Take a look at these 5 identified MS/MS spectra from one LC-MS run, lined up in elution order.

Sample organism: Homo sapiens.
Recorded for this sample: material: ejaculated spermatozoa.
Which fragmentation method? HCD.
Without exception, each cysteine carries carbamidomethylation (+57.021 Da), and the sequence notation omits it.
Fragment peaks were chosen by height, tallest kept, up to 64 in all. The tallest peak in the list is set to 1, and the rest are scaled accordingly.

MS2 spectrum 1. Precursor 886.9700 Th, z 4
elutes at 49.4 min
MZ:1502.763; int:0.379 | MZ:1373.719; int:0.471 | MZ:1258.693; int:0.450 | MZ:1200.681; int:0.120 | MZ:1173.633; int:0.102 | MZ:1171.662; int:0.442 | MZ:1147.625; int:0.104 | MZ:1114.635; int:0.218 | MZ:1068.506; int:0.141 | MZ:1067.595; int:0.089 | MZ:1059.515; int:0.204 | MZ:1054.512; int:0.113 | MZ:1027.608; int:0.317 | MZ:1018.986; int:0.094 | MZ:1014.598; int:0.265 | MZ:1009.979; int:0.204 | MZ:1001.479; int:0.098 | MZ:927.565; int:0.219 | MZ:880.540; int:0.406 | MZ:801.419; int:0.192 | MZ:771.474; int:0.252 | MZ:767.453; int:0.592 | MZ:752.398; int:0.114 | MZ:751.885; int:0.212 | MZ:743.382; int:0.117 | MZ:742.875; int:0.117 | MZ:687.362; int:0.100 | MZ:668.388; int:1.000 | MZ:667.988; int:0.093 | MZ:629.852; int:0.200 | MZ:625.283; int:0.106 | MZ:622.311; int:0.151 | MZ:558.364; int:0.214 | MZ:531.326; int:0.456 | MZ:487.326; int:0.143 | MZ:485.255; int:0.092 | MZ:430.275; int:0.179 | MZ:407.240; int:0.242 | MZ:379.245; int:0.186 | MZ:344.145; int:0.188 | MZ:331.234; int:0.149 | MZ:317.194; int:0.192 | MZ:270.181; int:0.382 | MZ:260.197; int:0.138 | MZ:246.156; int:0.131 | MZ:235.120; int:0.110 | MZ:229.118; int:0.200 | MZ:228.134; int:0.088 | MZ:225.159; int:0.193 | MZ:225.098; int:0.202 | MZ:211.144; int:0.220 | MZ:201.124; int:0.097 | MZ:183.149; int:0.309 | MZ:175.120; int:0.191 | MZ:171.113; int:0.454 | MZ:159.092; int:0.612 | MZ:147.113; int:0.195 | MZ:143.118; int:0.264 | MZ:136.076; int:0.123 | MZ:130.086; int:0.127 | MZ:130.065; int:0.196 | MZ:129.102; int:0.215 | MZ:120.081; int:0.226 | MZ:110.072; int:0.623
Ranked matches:
1) (ac)-TEQRLIRETEATFRGLVEDSGSFLVHTLAAR (prob. 99%)
Formula: C154H250N46O50; Precursor mass error: +2.1 ppm; From protein: Glypican-2 (GPC2, Q8N158)
Explained peaks:
MZ:1502.763; int:0.379; assignment:y14 | MZ:1373.719; int:0.471; assignment:y13 | MZ:1258.693; int:0.450; assignment:y12 | MZ:1200.681; int:0.120; assignment:? | MZ:1173.633; int:0.102; assignment:? | MZ:1171.662; int:0.442; assignment:y11 | MZ:1147.625; int:0.104; assignment:? | MZ:1114.635; int:0.218; assignment:y10 | MZ:1068.506; int:0.141; assignment:? | MZ:1067.595; int:0.089; assignment:? | MZ:1059.515; int:0.204; assignment:? | MZ:1054.512; int:0.113; assignment:? | MZ:1027.608; int:0.317; assignment:y9 | MZ:1018.986; int:0.094; assignment:? | MZ:1014.598; int:0.265; assignment:? | MZ:1009.979; int:0.204; assignment:? | MZ:1001.479; int:0.098; assignment:? | MZ:927.565; int:0.219; assignment:? | MZ:880.540; int:0.406; assignment:y8 | MZ:801.419; int:0.192; assignment:y15++ | MZ:771.474; int:0.252; assignment:? | MZ:767.453; int:0.592; assignment:y7 | MZ:752.398; int:0.114; assignment:? | MZ:751.885; int:0.212; assignment:y14++ | MZ:743.382; int:0.117; assignment:y14-H2O++ 13C | MZ:742.875; int:0.117; assignment:y14-H2O++ | MZ:687.362; int:0.100; assignment:y13++ | MZ:668.388; int:1.000; assignment:y6 | MZ:667.988; int:0.093; assignment:? | MZ:629.852; int:0.200; assignment:y12++ | MZ:625.283; int:0.106; assignment:? | MZ:622.311; int:0.151; assignment:? | MZ:558.364; int:0.214; assignment:? | MZ:531.326; int:0.456; assignment:y5 | MZ:487.326; int:0.143; assignment:? | MZ:485.255; int:0.092; assignment:? | MZ:430.275; int:0.179; assignment:y4 | MZ:407.240; int:0.242; assignment:? | MZ:379.245; int:0.186; assignment:? | MZ:344.145; int:0.188; assignment:int VED | MZ:331.234; int:0.149; assignment:? | MZ:317.194; int:0.192; assignment:y3 | MZ:270.181; int:0.382; assignment:int GLV | MZ:260.197; int:0.138; assignment:? | MZ:246.156; int:0.131; assignment:y2 | MZ:235.120; int:0.110; assignment:? | MZ:229.118; int:0.200; assignment:int VE | MZ:228.134; int:0.088; assignment:? | MZ:225.159; int:0.193; assignment:? | MZ:225.098; int:0.202; assignment:? | MZ:211.144; int:0.220; assignment:? | MZ:201.124; int:0.097; assignment:int VE-CO | MZ:183.149; int:0.309; assignment:? | MZ:175.120; int:0.191; assignment:y1 | MZ:171.113; int:0.454; assignment:int GL | MZ:159.092; int:0.612; assignment:? | MZ:147.113; int:0.195; assignment:? | MZ:143.118; int:0.264; assignment:int GL-CO | MZ:136.076; int:0.123; assignment:? | MZ:130.086; int:0.127; assignment:? | MZ:130.065; int:0.196; assignment:? | MZ:129.102; int:0.215; assignment:? | MZ:120.081; int:0.226; assignment:imm F | MZ:110.072; int:0.623; assignment:imm H

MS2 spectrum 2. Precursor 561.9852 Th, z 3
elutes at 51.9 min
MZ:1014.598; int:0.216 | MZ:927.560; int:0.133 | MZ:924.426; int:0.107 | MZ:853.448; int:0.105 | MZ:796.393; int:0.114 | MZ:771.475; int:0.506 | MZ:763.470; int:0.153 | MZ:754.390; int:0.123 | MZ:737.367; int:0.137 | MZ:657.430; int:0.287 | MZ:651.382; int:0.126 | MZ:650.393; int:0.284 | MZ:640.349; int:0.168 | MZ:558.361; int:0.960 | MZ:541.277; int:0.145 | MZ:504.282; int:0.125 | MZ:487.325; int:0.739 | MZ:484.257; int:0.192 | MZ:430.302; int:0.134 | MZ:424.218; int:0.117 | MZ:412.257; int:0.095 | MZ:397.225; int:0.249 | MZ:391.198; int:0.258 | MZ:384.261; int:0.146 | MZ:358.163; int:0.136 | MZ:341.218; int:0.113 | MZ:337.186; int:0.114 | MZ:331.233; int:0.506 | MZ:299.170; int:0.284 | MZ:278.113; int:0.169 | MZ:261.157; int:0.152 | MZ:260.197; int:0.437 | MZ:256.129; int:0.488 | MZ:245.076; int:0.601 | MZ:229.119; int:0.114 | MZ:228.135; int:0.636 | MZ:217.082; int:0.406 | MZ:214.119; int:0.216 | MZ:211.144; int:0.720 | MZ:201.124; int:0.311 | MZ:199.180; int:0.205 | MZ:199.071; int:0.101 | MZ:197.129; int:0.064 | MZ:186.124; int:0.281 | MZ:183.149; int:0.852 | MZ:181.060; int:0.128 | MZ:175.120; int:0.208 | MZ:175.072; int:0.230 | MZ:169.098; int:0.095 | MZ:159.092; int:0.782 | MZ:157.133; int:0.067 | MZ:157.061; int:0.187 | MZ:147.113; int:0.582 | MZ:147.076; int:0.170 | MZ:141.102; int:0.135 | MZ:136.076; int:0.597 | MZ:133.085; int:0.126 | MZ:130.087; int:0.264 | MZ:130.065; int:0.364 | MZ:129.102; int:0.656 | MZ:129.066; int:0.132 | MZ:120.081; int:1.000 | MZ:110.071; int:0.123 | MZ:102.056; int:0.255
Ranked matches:
1) SSVPLWSGVNVAGVALK (prob. 99%)
Formula: C77H126N20O22; Precursor mass error: -1.1 ppm; From protein: L-lactate dehydrogenase C chain (LDHC, P07864)
Explained peaks:
MZ:1014.598; int:0.216; assignment:y11 | MZ:927.560; int:0.133; assignment:y10 | MZ:924.426; int:0.107; assignment:? | MZ:853.448; int:0.105; assignment:? | MZ:796.393; int:0.114; assignment:b8-H2O | MZ:771.475; int:0.506; assignment:y8 | MZ:763.470; int:0.153; assignment:? | MZ:754.390; int:0.123; assignment:? | MZ:737.367; int:0.137; assignment:? | MZ:657.430; int:0.287; assignment:y7 | MZ:651.382; int:0.126; assignment:? | MZ:650.393; int:0.284; assignment:? | MZ:640.349; int:0.168; assignment:int PLWSGV | MZ:558.361; int:0.960; assignment:y6 | MZ:541.277; int:0.145; assignment:int PLWSG | MZ:504.282; int:0.125; assignment:? | MZ:487.325; int:0.739; assignment:y5 | MZ:484.257; int:0.192; assignment:int PLWS | MZ:430.302; int:0.134; assignment:y4 | MZ:424.218; int:0.117; assignment:? | MZ:412.257; int:0.095; assignment:? | MZ:397.225; int:0.249; assignment:int PLW | MZ:391.198; int:0.258; assignment:? | MZ:384.261; int:0.146; assignment:? | MZ:358.163; int:0.136; assignment:? | MZ:341.218; int:0.113; assignment:int GVAL | MZ:337.186; int:0.114; assignment:? | MZ:331.233; int:0.506; assignment:y3 | MZ:299.170; int:0.284; assignment:int AGVA | MZ:278.113; int:0.169; assignment:? | MZ:261.157; int:0.152; assignment:? | MZ:260.197; int:0.437; assignment:y2 | MZ:256.129; int:0.488; assignment:b3-H2O | MZ:245.076; int:0.601; assignment:? | MZ:229.119; int:0.114; assignment:? | MZ:228.135; int:0.636; assignment:int VAG | MZ:217.082; int:0.406; assignment:? | MZ:214.119; int:0.216; assignment:? | MZ:211.144; int:0.720; assignment:? | MZ:201.124; int:0.311; assignment:? | MZ:199.180; int:0.205; assignment:? | MZ:199.071; int:0.101; assignment:? | MZ:197.129; int:0.064; assignment:? | MZ:186.124; int:0.281; assignment:? | MZ:183.149; int:0.852; assignment:? | MZ:181.060; int:0.128; assignment:? | MZ:175.120; int:0.208; assignment:? | MZ:175.072; int:0.230; assignment:b2 | MZ:169.098; int:0.095; assignment:? | MZ:159.092; int:0.782; assignment:imm W | MZ:157.133; int:0.067; assignment:? | MZ:157.061; int:0.187; assignment:b2-H2O | MZ:147.113; int:0.582; assignment:y1 | MZ:147.076; int:0.170; assignment:a2 | MZ:141.102; int:0.135; assignment:? | MZ:136.076; int:0.597; assignment:? | MZ:133.085; int:0.126; assignment:? | MZ:130.087; int:0.264; assignment:y1-NH3 | MZ:130.065; int:0.364; assignment:? | MZ:129.102; int:0.656; assignment:y1-H2O | MZ:129.066; int:0.132; assignment:? | MZ:120.081; int:1.000; assignment:? | MZ:110.071; int:0.123; assignment:? | MZ:102.056; int:0.255; assignment:?

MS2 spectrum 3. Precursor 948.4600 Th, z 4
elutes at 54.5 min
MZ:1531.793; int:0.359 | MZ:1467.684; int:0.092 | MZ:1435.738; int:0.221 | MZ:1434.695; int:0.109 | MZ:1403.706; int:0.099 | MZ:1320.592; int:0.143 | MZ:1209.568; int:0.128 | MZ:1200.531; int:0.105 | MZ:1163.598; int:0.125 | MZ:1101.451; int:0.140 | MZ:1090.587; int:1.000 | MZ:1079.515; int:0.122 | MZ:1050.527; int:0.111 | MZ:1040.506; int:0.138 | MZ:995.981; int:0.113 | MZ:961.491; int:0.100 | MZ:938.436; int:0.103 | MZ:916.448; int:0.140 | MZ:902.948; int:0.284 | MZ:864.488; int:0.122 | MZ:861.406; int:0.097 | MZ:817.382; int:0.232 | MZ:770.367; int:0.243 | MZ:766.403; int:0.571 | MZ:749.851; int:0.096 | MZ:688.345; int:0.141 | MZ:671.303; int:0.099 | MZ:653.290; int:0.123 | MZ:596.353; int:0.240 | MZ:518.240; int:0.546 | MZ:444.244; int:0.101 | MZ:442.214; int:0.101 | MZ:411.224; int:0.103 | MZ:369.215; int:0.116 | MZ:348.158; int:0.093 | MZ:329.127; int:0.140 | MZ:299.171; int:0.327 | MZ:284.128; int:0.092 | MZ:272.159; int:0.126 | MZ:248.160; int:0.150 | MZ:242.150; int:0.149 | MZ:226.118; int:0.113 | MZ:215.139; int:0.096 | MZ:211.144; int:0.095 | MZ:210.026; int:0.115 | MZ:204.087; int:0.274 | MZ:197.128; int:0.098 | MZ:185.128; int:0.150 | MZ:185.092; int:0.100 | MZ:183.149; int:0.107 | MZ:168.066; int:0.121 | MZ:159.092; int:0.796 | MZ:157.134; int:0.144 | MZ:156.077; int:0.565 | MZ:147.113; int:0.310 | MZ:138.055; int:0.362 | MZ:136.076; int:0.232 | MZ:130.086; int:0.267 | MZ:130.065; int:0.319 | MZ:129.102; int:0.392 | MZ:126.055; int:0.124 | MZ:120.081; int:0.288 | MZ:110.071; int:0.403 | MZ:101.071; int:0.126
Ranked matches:
1) SGDSGGPLVCNGVLQGITSWGSEPCALPERPSLYTK as its M+1 isotope (prob. 90%)
Formula: C163H257N45O55S2; From protein: Prostate-specific antigen (KLK3, P07288)
Explained peaks:
MZ:1531.793; int:0.359; assignment:y13 | MZ:1467.684; int:0.092; assignment:? | MZ:1435.738; int:0.221; assignment:? | MZ:1434.695; int:0.109; assignment:? | MZ:1403.706; int:0.099; assignment:? | MZ:1320.592; int:0.143; assignment:? | MZ:1209.568; int:0.128; assignment:? | MZ:1200.531; int:0.105; assignment:b13 | MZ:1163.598; int:0.125; assignment:? | MZ:1101.451; int:0.140; assignment:b12 | MZ:1090.587; int:1.000; assignment:y9 | MZ:1079.515; int:0.122; assignment:? | MZ:1050.527; int:0.111; assignment:? | MZ:1040.506; int:0.138; assignment:y28+++ | MZ:995.981; int:0.113; assignment:y17++ | MZ:961.491; int:0.100; assignment:? | MZ:938.436; int:0.103; assignment:? | MZ:916.448; int:0.140; assignment:? | MZ:902.948; int:0.284; assignment:y16++ | MZ:864.488; int:0.122; assignment:y7 | MZ:861.406; int:0.097; assignment:? | MZ:817.382; int:0.232; assignment:? | MZ:770.367; int:0.243; assignment:b9 | MZ:766.403; int:0.571; assignment:y13++ | MZ:749.851; int:0.096; assignment:? | MZ:688.345; int:0.141; assignment:? | MZ:671.303; int:0.099; assignment:b8 | MZ:653.290; int:0.123; assignment:b8-H2O | MZ:596.353; int:0.240; assignment:? | MZ:518.240; int:0.546; assignment:? | MZ:444.244; int:0.101; assignment:? | MZ:442.214; int:0.101; assignment:int PCAL | MZ:411.224; int:0.103; assignment:y3 | MZ:369.215; int:0.116; assignment:? | MZ:348.158; int:0.093; assignment:? | MZ:329.127; int:0.140; assignment:int PCA | MZ:299.171; int:0.327; assignment:int LQG | MZ:284.128; int:0.092; assignment:? | MZ:272.159; int:0.126; assignment:int GIT | MZ:248.160; int:0.150; assignment:y2 | MZ:242.150; int:0.149; assignment:? | MZ:226.118; int:0.113; assignment:? | MZ:215.139; int:0.096; assignment:? | MZ:211.144; int:0.095; assignment:? | MZ:210.026; int:0.115; assignment:? | MZ:204.087; int:0.274; assignment:? | MZ:197.128; int:0.098; assignment:? | MZ:185.128; int:0.150; assignment:? | MZ:185.092; int:0.100; assignment:? | MZ:183.149; int:0.107; assignment:? | MZ:168.066; int:0.121; assignment:? | MZ:159.092; int:0.796; assignment:imm W | MZ:157.134; int:0.144; assignment:? | MZ:156.077; int:0.565; assignment:? | MZ:147.113; int:0.310; assignment:y1 | MZ:138.055; int:0.362; assignment:? | MZ:136.076; int:0.232; assignment:imm Y | MZ:130.086; int:0.267; assignment:y1-NH3 | MZ:130.065; int:0.319; assignment:? | MZ:129.102; int:0.392; assignment:y1-H2O | MZ:126.055; int:0.124; assignment:? | MZ:120.081; int:0.288; assignment:? | MZ:110.071; int:0.403; assignment:? | MZ:101.071; int:0.126; assignment:imm Q

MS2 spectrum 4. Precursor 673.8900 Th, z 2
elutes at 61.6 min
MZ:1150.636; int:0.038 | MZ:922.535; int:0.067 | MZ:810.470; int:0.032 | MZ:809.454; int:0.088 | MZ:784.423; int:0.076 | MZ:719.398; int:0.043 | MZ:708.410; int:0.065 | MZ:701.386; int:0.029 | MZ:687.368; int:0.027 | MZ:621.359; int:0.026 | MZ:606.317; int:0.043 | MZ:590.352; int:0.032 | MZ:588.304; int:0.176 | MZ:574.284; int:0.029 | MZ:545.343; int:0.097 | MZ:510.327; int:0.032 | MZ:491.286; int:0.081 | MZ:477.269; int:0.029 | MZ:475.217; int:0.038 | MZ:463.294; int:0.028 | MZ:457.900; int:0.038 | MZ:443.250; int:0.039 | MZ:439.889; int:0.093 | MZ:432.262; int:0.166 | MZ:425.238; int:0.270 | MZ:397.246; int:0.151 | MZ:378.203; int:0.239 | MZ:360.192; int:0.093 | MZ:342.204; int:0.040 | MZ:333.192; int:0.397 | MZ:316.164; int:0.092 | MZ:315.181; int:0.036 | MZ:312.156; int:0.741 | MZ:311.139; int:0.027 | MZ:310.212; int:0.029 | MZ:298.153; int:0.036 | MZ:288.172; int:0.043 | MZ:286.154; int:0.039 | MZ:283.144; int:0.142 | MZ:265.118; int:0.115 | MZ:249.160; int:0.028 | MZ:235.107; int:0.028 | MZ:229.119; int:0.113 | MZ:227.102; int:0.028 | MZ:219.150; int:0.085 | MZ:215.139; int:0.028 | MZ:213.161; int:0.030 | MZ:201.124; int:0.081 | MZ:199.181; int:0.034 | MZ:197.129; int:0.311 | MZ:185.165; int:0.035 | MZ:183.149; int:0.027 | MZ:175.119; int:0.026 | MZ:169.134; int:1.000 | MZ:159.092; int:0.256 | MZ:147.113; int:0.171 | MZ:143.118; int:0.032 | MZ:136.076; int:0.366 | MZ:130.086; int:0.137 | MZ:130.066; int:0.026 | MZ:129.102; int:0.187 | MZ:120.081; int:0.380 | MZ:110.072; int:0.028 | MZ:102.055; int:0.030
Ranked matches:
1) PVDILTYIVWK (prob. 99%)
Formula: C67H103N13O16; Precursor mass error: +0.6 ppm; From protein: L-lactate dehydrogenase C chain (LDHC, P07864)
Explained peaks:
MZ:1150.636; int:0.038; assignment:y9 | MZ:922.535; int:0.067; assignment:y7 | MZ:810.470; int:0.032; assignment:? | MZ:809.454; int:0.088; assignment:y6 | MZ:784.423; int:0.076; assignment:b7-H2O | MZ:719.398; int:0.043; assignment:? | MZ:708.410; int:0.065; assignment:y5 | MZ:701.386; int:0.029; assignment:? | MZ:687.368; int:0.027; assignment:? | MZ:621.359; int:0.026; assignment:b6-H2O | MZ:606.317; int:0.043; assignment:? | MZ:590.352; int:0.032; assignment:? | MZ:588.304; int:0.176; assignment:? | MZ:574.284; int:0.029; assignment:? | MZ:545.343; int:0.097; assignment:y4 | MZ:510.327; int:0.032; assignment:? | MZ:491.286; int:0.081; assignment:int ILTY | MZ:477.269; int:0.029; assignment:int TYIV | MZ:475.217; int:0.038; assignment:? | MZ:463.294; int:0.028; assignment:? | MZ:457.900; int:0.038; assignment:? | MZ:443.250; int:0.039; assignment:int DILT | MZ:439.889; int:0.093; assignment:? | MZ:432.262; int:0.166; assignment:y3 | MZ:425.238; int:0.270; assignment:b4 | MZ:397.246; int:0.151; assignment:a4 | MZ:378.203; int:0.239; assignment:int LTY | MZ:360.192; int:0.093; assignment:int LTY-H2O | MZ:342.204; int:0.040; assignment:int DIL | MZ:333.192; int:0.397; assignment:y2 | MZ:316.164; int:0.092; assignment:y2-NH3 | MZ:315.181; int:0.036; assignment:y2-H2O | MZ:312.156; int:0.741; assignment:b3 | MZ:311.139; int:0.027; assignment:? | MZ:310.212; int:0.029; assignment:? | MZ:298.153; int:0.036; assignment:? | MZ:288.172; int:0.043; assignment:? | MZ:286.154; int:0.039; assignment:int VW | MZ:283.144; int:0.142; assignment:? | MZ:265.118; int:0.115; assignment:int TY | MZ:249.160; int:0.028; assignment:? | MZ:235.107; int:0.028; assignment:? | MZ:229.119; int:0.113; assignment:int DI | MZ:227.102; int:0.028; assignment:? | MZ:219.150; int:0.085; assignment:? | MZ:215.139; int:0.028; assignment:int LT | MZ:213.161; int:0.030; assignment:int IV | MZ:201.124; int:0.081; assignment:int DI-CO | MZ:199.181; int:0.034; assignment:? | MZ:197.129; int:0.311; assignment:b2 | MZ:185.165; int:0.035; assignment:int IV-CO | MZ:183.149; int:0.027; assignment:? | MZ:175.119; int:0.026; assignment:? | MZ:169.134; int:1.000; assignment:a2 | MZ:159.092; int:0.256; assignment:imm W | MZ:147.113; int:0.171; assignment:y1 | MZ:143.118; int:0.032; assignment:? | MZ:136.076; int:0.366; assignment:imm Y | MZ:130.086; int:0.137; assignment:y1-NH3 | MZ:130.066; int:0.026; assignment:? | MZ:129.102; int:0.187; assignment:y1-H2O | MZ:120.081; int:0.380; assignment:? | MZ:110.072; int:0.028; assignment:? | MZ:102.055; int:0.030; assignment:?

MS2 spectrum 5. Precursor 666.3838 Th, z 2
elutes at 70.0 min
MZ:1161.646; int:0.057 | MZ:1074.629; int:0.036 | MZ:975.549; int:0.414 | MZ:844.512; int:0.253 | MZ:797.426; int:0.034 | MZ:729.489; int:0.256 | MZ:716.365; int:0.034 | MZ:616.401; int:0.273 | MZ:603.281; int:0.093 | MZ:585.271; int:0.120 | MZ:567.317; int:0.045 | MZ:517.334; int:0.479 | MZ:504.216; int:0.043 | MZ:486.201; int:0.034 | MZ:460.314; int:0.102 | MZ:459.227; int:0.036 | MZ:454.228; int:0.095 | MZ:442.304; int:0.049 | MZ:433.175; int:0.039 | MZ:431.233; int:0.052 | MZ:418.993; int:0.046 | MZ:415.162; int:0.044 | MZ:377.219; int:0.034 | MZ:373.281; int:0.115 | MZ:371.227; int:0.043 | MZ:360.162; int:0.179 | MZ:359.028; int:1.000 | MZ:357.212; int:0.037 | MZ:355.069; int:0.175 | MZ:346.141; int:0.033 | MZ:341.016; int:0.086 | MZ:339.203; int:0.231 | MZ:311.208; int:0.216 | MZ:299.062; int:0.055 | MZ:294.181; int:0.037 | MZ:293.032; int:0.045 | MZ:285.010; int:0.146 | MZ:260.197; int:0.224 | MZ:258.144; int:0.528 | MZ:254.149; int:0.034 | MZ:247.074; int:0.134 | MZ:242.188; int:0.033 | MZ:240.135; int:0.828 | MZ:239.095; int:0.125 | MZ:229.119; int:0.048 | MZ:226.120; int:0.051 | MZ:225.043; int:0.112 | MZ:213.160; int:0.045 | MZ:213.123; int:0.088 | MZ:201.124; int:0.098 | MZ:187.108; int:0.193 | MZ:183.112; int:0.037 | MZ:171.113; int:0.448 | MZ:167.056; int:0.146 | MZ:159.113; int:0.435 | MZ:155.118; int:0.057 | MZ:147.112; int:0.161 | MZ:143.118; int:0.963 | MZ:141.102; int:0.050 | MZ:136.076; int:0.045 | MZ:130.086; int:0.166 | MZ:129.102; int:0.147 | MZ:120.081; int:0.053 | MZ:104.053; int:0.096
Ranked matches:
1) GLSVMDLVGSILK (prob. 99%)
Formula: C59H106N14O18S; Precursor mass error: +0.0 ppm; From protein: L-lactate dehydrogenase C chain (LDHC, P07864)
Explained peaks:
MZ:1161.646; int:0.057; assignment:y11 | MZ:1074.629; int:0.036; assignment:y10 | MZ:975.549; int:0.414; assignment:y9 | MZ:844.512; int:0.253; assignment:y8 | MZ:797.426; int:0.034; assignment:b8-H2O | MZ:729.489; int:0.256; assignment:y7 | MZ:716.365; int:0.034; assignment:b7 | MZ:616.401; int:0.273; assignment:y6 | MZ:603.281; int:0.093; assignment:b6 | MZ:585.271; int:0.120; assignment:b6-H2O | MZ:567.317; int:0.045; assignment:? | MZ:517.334; int:0.479; assignment:y5 | MZ:504.216; int:0.043; assignment:? | MZ:486.201; int:0.034; assignment:? | MZ:460.314; int:0.102; assignment:y4 | MZ:459.227; int:0.036; assignment:int VMDL | MZ:454.228; int:0.095; assignment:? | MZ:442.304; int:0.049; assignment:y4-H2O | MZ:433.175; int:0.039; assignment:int SVMD | MZ:431.233; int:0.052; assignment:int LSVM | MZ:418.993; int:0.046; assignment:? | MZ:415.162; int:0.044; assignment:? | MZ:377.219; int:0.034; assignment:? | MZ:373.281; int:0.115; assignment:y3 | MZ:371.227; int:0.043; assignment:int GSIL | MZ:360.162; int:0.179; assignment:int MDL | MZ:359.028; int:1.000; assignment:? | MZ:357.212; int:0.037; assignment:b4 | MZ:355.069; int:0.175; assignment:? | MZ:346.141; int:0.033; assignment:int VMD | MZ:341.016; int:0.086; assignment:? | MZ:339.203; int:0.231; assignment:b4-H2O | MZ:311.208; int:0.216; assignment:? | MZ:299.062; int:0.055; assignment:? | MZ:294.181; int:0.037; assignment:? | MZ:293.032; int:0.045; assignment:? | MZ:285.010; int:0.146; assignment:? | MZ:260.197; int:0.224; assignment:y2 | MZ:258.144; int:0.528; assignment:b3 | MZ:254.149; int:0.034; assignment:? | MZ:247.074; int:0.134; assignment:int MD | MZ:242.188; int:0.033; assignment:y2-H2O | MZ:240.135; int:0.828; assignment:b3-H2O | MZ:239.095; int:0.125; assignment:? | MZ:229.119; int:0.048; assignment:int DL | MZ:226.120; int:0.051; assignment:? | MZ:225.043; int:0.112; assignment:? | MZ:213.160; int:0.045; assignment:int LV | MZ:213.123; int:0.088; assignment:? | MZ:201.124; int:0.098; assignment:int LS | MZ:187.108; int:0.193; assignment:int SV | MZ:183.112; int:0.037; assignment:int LS-H2O | MZ:171.113; int:0.448; assignment:b2 | MZ:167.056; int:0.146; assignment:? | MZ:159.113; int:0.435; assignment:int SV-CO | MZ:155.118; int:0.057; assignment:? | MZ:147.112; int:0.161; assignment:y1 | MZ:143.118; int:0.963; assignment:a2 | MZ:141.102; int:0.050; assignment:? | MZ:136.076; int:0.045; assignment:? | MZ:130.086; int:0.166; assignment:y1-NH3 | MZ:129.102; int:0.147; assignment:y1-H2O | MZ:120.081; int:0.053; assignment:? | MZ:104.053; int:0.096; assignment:imm M